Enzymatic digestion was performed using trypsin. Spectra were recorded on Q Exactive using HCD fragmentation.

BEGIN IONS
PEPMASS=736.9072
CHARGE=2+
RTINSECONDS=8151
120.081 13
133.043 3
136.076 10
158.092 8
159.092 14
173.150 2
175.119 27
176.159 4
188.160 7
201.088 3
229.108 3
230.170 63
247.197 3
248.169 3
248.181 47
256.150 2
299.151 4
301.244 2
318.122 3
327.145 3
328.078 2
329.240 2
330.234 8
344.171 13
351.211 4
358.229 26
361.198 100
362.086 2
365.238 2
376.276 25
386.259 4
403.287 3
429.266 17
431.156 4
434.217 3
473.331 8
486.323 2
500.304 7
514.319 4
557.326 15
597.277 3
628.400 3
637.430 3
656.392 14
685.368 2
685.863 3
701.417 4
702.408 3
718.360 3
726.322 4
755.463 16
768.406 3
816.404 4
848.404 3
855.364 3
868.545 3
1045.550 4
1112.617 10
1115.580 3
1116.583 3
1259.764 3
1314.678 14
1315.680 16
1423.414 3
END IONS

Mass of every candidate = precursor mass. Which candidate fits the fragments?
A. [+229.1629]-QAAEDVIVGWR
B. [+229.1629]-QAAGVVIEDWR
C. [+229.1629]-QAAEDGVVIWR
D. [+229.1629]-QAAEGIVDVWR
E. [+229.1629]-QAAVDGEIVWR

The peptide is [+229.1629]-QAAGVVIEDWR (B). The b and y ion matches total 7 for A, 11 for B, 7 for C, 7 for D and 7 for E.

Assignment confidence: almost certain, 99%
Annotation:
361.198 → y2
230.170 → intact tag
175.119 → y1
358.229 → b1
429.266 → b2
755.463 → b6
557.326 → b4
656.392 → b5
159.092 → immonium W
344.171 → y2-NH3
1112.617 → b9
330.234 → a1
158.092 → y1-NH3
500.304 → b3
431.156 → EDW internal
1116.583 → y10 13C
628.400 → a5
868.545 → b7
1115.580 → y10